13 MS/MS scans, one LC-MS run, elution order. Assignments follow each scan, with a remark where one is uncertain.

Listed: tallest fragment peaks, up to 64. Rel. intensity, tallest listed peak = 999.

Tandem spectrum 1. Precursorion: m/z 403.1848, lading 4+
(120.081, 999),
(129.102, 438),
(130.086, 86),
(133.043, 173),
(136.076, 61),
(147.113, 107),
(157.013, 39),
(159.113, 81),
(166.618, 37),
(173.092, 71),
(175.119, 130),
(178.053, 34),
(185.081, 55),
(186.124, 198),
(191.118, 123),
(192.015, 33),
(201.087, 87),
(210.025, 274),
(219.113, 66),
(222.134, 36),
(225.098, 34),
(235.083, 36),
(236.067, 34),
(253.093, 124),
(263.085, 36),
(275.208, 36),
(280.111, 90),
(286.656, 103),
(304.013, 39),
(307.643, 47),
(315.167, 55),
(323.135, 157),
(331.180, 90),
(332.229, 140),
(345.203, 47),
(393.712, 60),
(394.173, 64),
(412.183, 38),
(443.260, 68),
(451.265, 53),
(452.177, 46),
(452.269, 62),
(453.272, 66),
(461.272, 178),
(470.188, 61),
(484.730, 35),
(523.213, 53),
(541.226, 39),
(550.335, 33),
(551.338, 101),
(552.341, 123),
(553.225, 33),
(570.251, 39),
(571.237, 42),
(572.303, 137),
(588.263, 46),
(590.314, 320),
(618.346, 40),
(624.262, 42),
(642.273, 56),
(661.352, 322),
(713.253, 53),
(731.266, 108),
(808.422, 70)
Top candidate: AD(-h2o)DKETC(cam)FAEEGKK 40%; else ADD(-h2o)KETC(cam)FAEEGKK 40%; else ADDKE(-h2o)TC(cam)FAEEGKK 10%
Localization is not certain.
Protein match: Albumin (ALB, P02768)
Explained peaks under the best match: 120.081 F immonium, 129.102 y1-H2O, 130.086 y1-NH3, 133.043 C(cam) immonium, 147.113 y1, 166.618 y3++, 173.092 AE-CO internal, 186.124 GK internal, 191.118 FA-CO internal, 201.087 AE internal, 219.113 FA internal, 222.134 y4-H2O++, 275.208 y2, 286.656 y5-H2O++, 315.167 EGK internal, 331.180 y6++, 332.229 y3, 394.173 b4-H2O, 412.183 b4, 443.260 y4-H2O, 461.272 y4, 470.188 D(-h2o)DKE internal, 484.730 y8++, 523.213 b5-H2O, 541.226 b5, 572.303 y5-H2O, 590.314 y5, 624.262 b6-H2O, 642.273 b6, 661.352 y6, 808.422 y7

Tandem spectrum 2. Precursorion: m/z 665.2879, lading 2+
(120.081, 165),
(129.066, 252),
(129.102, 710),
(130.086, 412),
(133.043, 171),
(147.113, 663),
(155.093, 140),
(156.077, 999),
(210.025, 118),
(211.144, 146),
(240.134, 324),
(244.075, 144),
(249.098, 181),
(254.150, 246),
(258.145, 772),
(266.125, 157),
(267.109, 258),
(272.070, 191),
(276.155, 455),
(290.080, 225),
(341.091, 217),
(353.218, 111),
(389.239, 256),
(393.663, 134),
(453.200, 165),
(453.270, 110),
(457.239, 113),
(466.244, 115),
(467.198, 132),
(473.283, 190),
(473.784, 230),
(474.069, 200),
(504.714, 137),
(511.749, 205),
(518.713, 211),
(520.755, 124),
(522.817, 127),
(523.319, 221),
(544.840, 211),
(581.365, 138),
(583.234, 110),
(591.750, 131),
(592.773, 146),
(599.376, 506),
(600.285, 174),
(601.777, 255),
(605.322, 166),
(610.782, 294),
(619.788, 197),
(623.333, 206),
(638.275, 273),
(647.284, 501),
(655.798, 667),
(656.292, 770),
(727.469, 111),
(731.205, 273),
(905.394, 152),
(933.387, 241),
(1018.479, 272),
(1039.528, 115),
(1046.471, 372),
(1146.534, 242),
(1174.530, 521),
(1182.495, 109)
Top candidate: EC(cam)C(cam)EKPLLEK, carrying an aluminium ion in place of three protons (+23.958 Da) at an undetermined site 90%
Protein match: Albumin (ALB, P02768)
Explained peaks: 129.102 y1-H2O, 130.086 y1-NH3, 133.043 C(cam) immonium, 147.113 y1, 258.145 y2-H2O, 272.070 b2-H2O, 276.155 y2, 290.080 b2, 389.239 y3, 453.270 PLLE internal, 474.069 C(cam)C(cam)E(al) internal, 511.749 y8-H2O++, 518.713 b8-H2O++, 520.755 y8++, 581.365 y5-H2O, 583.234 b9-H2O++, 599.376 y5, 656.292 prec-H2O++, 727.469 y6, 731.205 b5

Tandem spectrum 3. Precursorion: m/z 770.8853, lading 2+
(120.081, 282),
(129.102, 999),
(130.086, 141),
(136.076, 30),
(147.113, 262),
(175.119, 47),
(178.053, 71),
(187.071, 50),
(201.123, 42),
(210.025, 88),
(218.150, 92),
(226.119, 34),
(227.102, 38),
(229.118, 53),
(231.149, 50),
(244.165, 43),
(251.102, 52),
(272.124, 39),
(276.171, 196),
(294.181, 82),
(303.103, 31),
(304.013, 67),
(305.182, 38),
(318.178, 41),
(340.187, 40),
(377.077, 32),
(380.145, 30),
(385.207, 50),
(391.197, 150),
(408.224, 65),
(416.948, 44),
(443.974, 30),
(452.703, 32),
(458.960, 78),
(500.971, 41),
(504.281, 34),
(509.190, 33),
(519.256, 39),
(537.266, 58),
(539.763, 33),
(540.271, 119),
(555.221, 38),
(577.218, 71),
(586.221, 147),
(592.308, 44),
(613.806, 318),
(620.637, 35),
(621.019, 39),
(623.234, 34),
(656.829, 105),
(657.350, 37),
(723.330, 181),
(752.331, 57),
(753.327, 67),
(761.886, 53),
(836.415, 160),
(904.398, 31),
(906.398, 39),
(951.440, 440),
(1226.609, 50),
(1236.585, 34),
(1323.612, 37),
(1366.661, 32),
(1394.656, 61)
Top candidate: LDELRDEGKASSAK with a sodium ion in place of a proton (+21.982 Da) (unlocalised) 40%
Explained peaks: 129.102 y1-H2O, 130.086 y1-NH3, 147.113 y1, 201.123 a2, 218.150 y2, 229.118 b2, 305.182 y3, 380.145 b3, 539.763 b9++, 656.829 y12++, 761.886 prec-H2O++, 1236.585 b11, 1323.612 b12, 1366.661 a13, 1394.656 b13

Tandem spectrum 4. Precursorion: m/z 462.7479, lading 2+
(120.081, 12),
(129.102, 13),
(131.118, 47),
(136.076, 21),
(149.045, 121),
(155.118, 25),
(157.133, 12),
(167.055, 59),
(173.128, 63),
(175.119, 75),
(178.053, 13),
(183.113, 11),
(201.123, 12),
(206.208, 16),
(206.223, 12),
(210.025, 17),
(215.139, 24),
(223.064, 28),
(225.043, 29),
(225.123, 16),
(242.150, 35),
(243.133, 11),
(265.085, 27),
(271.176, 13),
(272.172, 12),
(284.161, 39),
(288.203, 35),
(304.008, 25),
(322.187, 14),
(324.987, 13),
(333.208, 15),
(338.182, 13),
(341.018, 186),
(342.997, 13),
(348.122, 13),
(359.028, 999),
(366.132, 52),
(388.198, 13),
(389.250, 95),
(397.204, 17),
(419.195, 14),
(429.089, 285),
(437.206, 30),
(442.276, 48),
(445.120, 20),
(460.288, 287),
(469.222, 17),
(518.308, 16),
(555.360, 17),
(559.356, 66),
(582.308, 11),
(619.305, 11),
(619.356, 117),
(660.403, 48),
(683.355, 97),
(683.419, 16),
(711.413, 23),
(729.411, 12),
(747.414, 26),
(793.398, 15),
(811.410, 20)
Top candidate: LC(triox)TVATLR 90%
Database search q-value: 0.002; Protein match: Albumin (ALB, P02768)
Explained peaks: 175.119 y1, 265.085 b2, 271.176 y2-NH3, 288.203 y2, 348.122 b3-H2O, 366.132 b3, 389.250 y3, 442.276 y4-H2O, 460.288 y4, 559.356 y5, 660.403 y6

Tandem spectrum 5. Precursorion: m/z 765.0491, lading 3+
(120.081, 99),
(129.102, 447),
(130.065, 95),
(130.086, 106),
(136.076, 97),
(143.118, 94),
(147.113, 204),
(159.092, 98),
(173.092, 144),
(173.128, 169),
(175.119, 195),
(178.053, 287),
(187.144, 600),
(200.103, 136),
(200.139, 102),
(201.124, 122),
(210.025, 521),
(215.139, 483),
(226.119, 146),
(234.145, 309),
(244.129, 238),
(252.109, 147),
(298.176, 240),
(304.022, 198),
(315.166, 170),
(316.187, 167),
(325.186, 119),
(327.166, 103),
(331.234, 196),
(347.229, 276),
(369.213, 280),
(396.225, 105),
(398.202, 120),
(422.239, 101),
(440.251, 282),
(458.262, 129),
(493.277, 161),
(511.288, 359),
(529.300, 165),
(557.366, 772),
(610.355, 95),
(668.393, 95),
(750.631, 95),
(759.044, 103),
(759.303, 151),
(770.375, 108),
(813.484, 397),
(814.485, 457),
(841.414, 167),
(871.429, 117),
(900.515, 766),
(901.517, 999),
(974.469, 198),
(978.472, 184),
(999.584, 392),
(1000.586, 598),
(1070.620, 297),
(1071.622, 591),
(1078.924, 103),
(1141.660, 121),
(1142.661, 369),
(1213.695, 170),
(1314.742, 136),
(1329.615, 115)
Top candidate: QTIGNSC(cam)GTIGLIHAVANNQD(-h2o)K 40%
Explained peaks: 129.102 y1-H2O, 130.086 y1-NH3, 147.113 y1, 226.119 y2-H2O, 244.129 y2, 325.186 b3-H2O, 759.044 prec-H2O+++, 770.375 y7, 841.414 y8, 978.472 y9

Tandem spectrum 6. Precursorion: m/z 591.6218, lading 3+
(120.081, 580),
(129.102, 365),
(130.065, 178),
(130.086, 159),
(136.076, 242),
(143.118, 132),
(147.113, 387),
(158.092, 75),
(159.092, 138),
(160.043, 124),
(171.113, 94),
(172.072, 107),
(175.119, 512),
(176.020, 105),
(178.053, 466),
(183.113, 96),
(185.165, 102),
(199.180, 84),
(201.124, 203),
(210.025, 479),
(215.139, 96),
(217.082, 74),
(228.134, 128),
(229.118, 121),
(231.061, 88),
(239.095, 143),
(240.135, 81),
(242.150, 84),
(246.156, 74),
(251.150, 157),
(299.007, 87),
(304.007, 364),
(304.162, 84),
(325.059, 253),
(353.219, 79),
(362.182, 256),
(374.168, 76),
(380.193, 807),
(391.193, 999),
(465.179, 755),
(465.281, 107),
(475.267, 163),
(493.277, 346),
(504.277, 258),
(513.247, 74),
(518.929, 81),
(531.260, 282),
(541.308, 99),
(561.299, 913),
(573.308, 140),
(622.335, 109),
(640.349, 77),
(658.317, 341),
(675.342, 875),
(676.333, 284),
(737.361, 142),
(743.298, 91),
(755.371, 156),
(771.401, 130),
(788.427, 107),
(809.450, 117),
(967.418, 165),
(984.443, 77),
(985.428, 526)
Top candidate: ELHIFDN(deam)DLNGISER 95%
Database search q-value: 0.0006; Protein match: NACHT, LRR and PYD domains-containing protein 11 (NLRP11, P59045)
Explained peaks: 120.081 F immonium, 143.118 GI-CO internal, 158.092 y1-NH3, 171.113 GI internal, 172.072 NG internal, 175.119 y1, 183.113 IS-H2O internal, 201.124 IS internal, 215.139 a2, 217.082 SE internal, 228.134 LN internal, 229.118 DL internal, 231.061 DN(deam) internal, 251.150 LH internal, 304.162 y2, 362.182 b3-H2O, 374.168 y3-NH3, 380.193 b3, 391.193 y3, 465.281 a4, 475.267 b4-H2O, 493.277 b4, 504.277 y4, 513.247 HIFD internal, 561.299 y5, 622.335 b5-H2O, 640.349 b5, 658.317 y6-NH3, 675.342 y6, 737.361 b6-H2O, 755.371 b6, 771.401 y7-NH3, 788.427 y7, 967.418 b8-H2O, 985.428 b8

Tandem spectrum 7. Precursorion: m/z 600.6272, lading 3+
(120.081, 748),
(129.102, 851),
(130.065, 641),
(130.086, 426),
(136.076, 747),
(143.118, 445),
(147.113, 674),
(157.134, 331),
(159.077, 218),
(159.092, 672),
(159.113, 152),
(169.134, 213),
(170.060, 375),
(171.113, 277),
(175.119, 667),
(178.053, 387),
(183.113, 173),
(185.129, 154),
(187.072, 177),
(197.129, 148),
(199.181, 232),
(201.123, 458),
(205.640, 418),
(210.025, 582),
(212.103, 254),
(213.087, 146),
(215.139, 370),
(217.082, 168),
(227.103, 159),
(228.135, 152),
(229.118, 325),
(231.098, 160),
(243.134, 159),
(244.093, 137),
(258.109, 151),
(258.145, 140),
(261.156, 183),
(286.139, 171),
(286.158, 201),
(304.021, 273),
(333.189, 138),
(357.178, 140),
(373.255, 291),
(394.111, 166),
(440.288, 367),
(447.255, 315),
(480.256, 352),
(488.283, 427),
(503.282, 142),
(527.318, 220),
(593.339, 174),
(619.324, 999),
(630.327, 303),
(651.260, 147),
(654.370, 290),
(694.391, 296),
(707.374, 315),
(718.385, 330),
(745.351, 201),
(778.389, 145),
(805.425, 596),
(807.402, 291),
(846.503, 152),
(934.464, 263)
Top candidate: YTEGAELTESVMDVVR picked at isotope +1 99%
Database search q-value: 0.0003; Protein match: Tubulin beta 8B (TUBB8B, A6NNZ2)
Explained peaks: 136.076 Y immonium, 175.119 y1, 258.109 EGA internal, 373.255 y3, 488.283 y4, 619.324 y5, 651.260 b6, 718.385 y6, 805.425 y7, 934.464 y8

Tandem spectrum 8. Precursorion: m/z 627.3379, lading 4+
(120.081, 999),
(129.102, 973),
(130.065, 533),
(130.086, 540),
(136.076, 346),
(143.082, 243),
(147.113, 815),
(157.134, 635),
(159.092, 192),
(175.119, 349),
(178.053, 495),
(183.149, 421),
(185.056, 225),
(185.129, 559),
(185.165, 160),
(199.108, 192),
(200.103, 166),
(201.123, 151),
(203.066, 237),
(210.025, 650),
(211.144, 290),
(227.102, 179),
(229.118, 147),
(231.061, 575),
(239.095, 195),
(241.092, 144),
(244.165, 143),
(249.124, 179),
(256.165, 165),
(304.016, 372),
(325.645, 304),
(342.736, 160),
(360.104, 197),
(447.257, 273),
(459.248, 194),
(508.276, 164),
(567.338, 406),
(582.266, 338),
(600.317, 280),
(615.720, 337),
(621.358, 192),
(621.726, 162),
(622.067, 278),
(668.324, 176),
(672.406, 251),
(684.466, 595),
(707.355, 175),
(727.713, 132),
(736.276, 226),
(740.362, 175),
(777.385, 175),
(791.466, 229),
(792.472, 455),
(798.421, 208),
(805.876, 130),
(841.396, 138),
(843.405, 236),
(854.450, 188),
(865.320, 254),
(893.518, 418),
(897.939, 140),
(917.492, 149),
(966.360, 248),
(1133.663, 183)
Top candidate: IAAAGLDVTSPEPLPTNHPLLTLK with a calcium ion in place of two protons (+37.947 Da) (unlocalised) 40%
Explained peaks: 129.102 y1-H2O, 130.086 y1-NH3, 147.113 y1, 157.134 a2, 185.129 b2, 200.103 AAG internal, 256.165 b3, 342.736 y6++, 567.338 y10++, 672.406 y12++, 684.466 y6, 798.421 y23+++, 1133.663 y10

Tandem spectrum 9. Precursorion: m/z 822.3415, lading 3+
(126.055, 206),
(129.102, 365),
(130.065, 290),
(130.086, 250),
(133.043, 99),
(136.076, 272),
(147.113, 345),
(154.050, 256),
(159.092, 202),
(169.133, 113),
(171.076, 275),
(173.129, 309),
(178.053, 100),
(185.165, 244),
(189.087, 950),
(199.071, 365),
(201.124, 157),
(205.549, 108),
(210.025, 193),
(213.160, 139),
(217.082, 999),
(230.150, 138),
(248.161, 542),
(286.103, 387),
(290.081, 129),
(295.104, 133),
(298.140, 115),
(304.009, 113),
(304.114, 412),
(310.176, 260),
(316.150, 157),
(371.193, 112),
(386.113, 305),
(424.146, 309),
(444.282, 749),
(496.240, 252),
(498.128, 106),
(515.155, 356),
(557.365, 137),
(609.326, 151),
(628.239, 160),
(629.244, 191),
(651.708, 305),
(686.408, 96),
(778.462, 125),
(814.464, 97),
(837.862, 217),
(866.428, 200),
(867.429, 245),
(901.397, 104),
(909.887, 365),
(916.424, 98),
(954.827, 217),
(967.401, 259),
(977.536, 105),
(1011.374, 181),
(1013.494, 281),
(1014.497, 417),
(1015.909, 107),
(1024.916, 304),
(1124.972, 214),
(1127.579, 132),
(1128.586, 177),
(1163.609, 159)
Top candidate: SESLDDGSPC(cam)TDWYQELPVTK, carrying a calcium ion in place of two protons (+37.947 Da) at an undetermined site 90%
Protein match: NACHT, LRR and PYD domains-containing protein 13 (NLRP13, Q86W25)
Explained peaks: 129.102 y1-H2O, 130.086 y1-NH3, 133.043 C(cam) immonium, 136.076 Y immonium, 147.113 y1, 159.092 W immonium, 173.129 SL-CO internal, 189.087 a2, 199.071 b2-H2O, 201.124 SL internal, 217.082 b2, 230.150 y2-H2O, 248.161 y2, 286.103 b3-H2O, 298.140 SLD-H2O internal, 304.114 b3, 316.150 SLD internal, 371.193 QEL internal, 444.282 y4, 557.365 y5, 629.244 b6-H2O, 686.408 y6, 814.464 y7, 837.862 y13++, 909.887 y15++, 967.401 y16++, 977.536 y8, 1015.909 y17-H2O++, 1024.916 y17++, 1124.972 y19++, 1163.609 y9

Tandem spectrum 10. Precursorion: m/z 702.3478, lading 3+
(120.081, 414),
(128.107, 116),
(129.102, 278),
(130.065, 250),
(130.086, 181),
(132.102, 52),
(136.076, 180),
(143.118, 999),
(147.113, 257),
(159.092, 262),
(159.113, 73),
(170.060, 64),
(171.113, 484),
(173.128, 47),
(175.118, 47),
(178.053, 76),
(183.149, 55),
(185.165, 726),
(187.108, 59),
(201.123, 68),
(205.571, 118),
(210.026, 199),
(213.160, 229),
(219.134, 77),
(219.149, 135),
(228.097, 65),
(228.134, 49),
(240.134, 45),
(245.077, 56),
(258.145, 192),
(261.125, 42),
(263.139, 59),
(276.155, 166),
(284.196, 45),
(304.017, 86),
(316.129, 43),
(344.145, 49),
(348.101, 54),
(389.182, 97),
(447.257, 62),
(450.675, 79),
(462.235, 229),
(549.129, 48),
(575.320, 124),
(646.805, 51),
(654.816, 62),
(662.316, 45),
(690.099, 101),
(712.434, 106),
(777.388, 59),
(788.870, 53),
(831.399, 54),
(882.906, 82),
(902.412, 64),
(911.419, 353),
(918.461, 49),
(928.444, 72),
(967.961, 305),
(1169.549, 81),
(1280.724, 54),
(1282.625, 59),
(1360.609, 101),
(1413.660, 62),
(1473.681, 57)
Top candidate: AVIGSTYMLTQDEVLWEK plus a sodium ion in place of a proton (+21.982 Da), site not determined 90%
Protein match: Major vault protein (MVP, Q14764)
Explained peaks: 129.102 y1-H2O, 130.086 y1-NH3, 136.076 Y immonium, 143.118 a2, 147.113 y1, 159.092 W immonium, 171.113 b2, 185.165 VI-CO internal, 213.160 VI internal, 258.145 y2-H2O, 276.155 y2, 284.196 b3, 316.129 WE internal, 462.235 y3, 575.320 y4, 788.870 y12++, 882.906 y14++, 902.412 y15-H2O++, 911.419 y15++, 967.961 y16++, 1169.549 y9, 1282.625 y10, 1413.660 y11

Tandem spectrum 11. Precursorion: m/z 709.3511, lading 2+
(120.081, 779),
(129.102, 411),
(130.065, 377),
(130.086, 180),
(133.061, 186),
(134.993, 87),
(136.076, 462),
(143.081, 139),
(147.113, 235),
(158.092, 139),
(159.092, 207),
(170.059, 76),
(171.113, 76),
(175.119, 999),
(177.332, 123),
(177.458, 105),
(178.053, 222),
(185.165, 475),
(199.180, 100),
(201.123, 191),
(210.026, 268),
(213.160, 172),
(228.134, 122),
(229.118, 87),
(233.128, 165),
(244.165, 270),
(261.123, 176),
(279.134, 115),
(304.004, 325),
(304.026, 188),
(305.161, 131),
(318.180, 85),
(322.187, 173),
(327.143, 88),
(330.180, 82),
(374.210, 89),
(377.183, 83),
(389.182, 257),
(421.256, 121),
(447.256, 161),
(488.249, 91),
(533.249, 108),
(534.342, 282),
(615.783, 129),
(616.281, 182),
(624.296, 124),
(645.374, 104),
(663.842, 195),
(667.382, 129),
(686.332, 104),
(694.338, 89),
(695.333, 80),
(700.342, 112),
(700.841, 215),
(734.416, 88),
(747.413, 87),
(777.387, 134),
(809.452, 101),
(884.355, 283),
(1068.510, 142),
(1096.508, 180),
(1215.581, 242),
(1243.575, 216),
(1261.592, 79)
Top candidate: LGPC(cam)SFAELVFR with a sodium ion in place of a proton (+21.982 Da); the site is not settled 40%
Explained peaks: 120.081 F immonium, 158.092 y1-NH3, 171.113 b2, 175.119 y1, 305.161 y2-NH3, 322.187 y2, 421.256 y3, 534.342 y4, 615.783 y10-NH3++, 616.281 y10-NH3++ 13C, 624.296 y10++, 700.342 prec-H2O++, 700.841 prec-NH3++, 884.355 b8, 1068.510 a10, 1096.508 b10, 1215.581 a11, 1243.575 b11

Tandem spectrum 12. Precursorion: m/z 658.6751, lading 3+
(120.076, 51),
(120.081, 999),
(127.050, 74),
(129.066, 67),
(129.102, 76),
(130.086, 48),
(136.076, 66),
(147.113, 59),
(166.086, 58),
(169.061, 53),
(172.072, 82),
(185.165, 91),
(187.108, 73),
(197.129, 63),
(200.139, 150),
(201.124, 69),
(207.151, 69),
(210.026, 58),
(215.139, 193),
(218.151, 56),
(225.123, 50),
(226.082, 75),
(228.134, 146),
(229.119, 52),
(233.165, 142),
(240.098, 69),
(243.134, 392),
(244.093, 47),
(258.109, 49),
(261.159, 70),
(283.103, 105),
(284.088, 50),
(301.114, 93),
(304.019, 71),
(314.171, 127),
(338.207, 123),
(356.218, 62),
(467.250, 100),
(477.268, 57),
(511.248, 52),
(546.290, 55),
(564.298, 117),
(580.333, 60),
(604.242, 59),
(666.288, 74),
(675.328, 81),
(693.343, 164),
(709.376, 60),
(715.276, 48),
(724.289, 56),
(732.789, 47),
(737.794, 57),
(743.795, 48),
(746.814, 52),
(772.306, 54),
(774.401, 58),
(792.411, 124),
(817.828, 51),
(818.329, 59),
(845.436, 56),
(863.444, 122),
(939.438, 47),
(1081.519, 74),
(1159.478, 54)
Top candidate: ELLELE(-h2o)ALSMAVESTGTAK 55%; else ELLE(-h2o)LEALSMAVESTGTAK 25%
Localization is not certain.
Explained peaks under the best match: 129.102 y1-H2O, 130.086 y1-NH3, 147.113 y1, 200.139 y2-H2O, 201.124 y2-NH3, 215.139 a2, 218.151 y2, 225.123 b2-H2O, 243.134 b2, 338.207 b3-H2O, 356.218 b3, 467.250 b4-H2O, 477.268 y5, 546.290 y6-H2O, 564.298 y6, 580.333 b5-H2O, 675.328 y7-H2O, 693.343 y7, 709.376 b6, 774.401 y8-H2O, 792.411 y8, 845.436 y9-H2O, 863.444 y9, 1081.519 y11

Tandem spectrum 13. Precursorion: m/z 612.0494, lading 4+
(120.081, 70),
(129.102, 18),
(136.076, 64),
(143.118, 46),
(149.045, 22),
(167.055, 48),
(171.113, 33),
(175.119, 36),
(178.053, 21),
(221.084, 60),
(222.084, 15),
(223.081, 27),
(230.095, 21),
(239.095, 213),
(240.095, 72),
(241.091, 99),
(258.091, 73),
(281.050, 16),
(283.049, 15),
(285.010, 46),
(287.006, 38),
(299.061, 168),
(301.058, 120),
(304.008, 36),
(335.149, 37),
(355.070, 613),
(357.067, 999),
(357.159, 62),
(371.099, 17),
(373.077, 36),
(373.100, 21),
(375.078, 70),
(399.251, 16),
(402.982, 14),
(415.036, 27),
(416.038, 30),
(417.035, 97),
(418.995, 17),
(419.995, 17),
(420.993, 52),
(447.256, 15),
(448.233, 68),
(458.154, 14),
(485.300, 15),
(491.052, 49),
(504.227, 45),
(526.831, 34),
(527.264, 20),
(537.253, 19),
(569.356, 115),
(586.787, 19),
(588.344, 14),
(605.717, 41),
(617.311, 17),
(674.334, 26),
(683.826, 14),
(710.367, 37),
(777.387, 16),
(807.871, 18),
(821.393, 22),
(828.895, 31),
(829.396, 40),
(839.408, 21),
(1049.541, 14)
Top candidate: VAPC(cam)VFIPC(cam)TQVPLEVYLC(cam)R with an aluminium ion in place of three protons (+23.958 Da) (unlocalised) 40%
Explained peaks: 120.081 F immonium, 136.076 Y immonium, 143.118 a2, 171.113 b2, 175.119 y1, 335.149 y2, 448.233 y3, 527.264 b5, 537.253 y8++, 586.787 y9++, 674.334 b6, 710.367 y5

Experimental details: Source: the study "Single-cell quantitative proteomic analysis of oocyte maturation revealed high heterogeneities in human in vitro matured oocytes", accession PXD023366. Organism(s): Homo sapiens. Recorded for this sample: material: oocyte (single cell); time: metaphase II; treatment: in vivo maturation. Digested with trypsin. Measured on Q Exactive HF (HCD).